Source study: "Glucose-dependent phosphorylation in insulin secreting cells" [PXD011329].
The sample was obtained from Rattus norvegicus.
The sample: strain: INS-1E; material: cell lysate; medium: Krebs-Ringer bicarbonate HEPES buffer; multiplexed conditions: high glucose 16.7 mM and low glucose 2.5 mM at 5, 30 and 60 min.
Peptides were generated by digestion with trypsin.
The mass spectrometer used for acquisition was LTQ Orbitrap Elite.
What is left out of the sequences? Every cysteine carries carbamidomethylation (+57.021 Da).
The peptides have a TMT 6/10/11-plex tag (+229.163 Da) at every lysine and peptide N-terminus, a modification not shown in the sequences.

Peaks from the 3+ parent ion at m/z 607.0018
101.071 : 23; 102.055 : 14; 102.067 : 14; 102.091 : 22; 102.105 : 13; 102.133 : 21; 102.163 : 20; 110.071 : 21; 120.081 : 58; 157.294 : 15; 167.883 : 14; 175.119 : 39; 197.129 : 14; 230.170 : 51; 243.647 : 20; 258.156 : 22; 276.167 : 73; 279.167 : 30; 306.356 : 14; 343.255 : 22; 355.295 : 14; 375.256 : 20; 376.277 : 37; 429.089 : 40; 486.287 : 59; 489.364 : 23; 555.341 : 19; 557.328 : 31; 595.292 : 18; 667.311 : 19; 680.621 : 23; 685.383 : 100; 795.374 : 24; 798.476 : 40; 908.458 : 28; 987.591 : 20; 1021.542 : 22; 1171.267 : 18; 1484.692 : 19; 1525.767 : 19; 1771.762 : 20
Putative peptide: QQAQILLQEFDTR (firm)
Mods: only the fixed ones; Chemical formula: C77[13C]4H132N21[15N]O25; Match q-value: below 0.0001; Order not shown by the fragments: Q1-Q2, E9-D11
Fragment assignments: 101.071: immonium Q, 102.055: immonium E, 120.081: immonium F, 175.119: y1, 230.170: cleaved tag, 258.156: y2-H2O, 276.167: y2, 486.287: b2, 557.328: b3, 667.311: y5, 685.383: b4, 795.374: y6, 798.476: b5, 908.458: y7, 1021.542: y8